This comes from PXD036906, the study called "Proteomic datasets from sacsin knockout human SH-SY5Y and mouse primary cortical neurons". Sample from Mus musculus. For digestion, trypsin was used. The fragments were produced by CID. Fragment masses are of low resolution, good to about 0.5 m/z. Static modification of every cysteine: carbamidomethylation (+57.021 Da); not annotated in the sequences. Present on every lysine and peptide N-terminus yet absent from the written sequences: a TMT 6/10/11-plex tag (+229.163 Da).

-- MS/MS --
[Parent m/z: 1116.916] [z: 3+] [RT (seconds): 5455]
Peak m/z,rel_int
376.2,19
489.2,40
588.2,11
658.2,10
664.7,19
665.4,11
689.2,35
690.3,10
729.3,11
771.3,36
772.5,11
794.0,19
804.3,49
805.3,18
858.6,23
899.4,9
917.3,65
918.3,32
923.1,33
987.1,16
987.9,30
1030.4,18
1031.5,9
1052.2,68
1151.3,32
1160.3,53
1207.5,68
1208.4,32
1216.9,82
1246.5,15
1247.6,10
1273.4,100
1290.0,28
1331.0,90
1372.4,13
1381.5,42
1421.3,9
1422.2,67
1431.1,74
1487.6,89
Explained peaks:
1273.4,b19^2
1331.0,b20^2
1487.6,b23^2 or y11-17
1216.9,b18^2
1431.1,b22^2
1052.2,b15^2
1207.5,b18-18^2
917.3,y6
1160.3,b17^2
804.3,y5
1381.5,y23^2 or b21^2
489.2,y2
771.3,b3
689.2,y4
923.1,b13^2
918.3,y6 M+1
987.9,b14^2
1290.0,y21^2
858.6,b12^2
376.2,y1
664.7,b9^2
794.0,b11^2
1030.4,y7
805.3,y5 M+1
1246.5,y9
588.2,y3
729.3,b10^2
772.5,b3 M+1
658.2,b2
690.3,y4 M+1
1247.6,y9 M+1
1421.3,b22-18^2
899.4,y6-18
1031.5,y7 M+1
Leading candidate: KAIPAGCGDEEEEEEESILDTVLK
Conf.: secure, 99%
Modifications: only the fixed ones
Monoisotopic mass: 3347.7263 Da
Explained intensity: 88%
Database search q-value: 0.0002
Observed mass: 3347.726 Da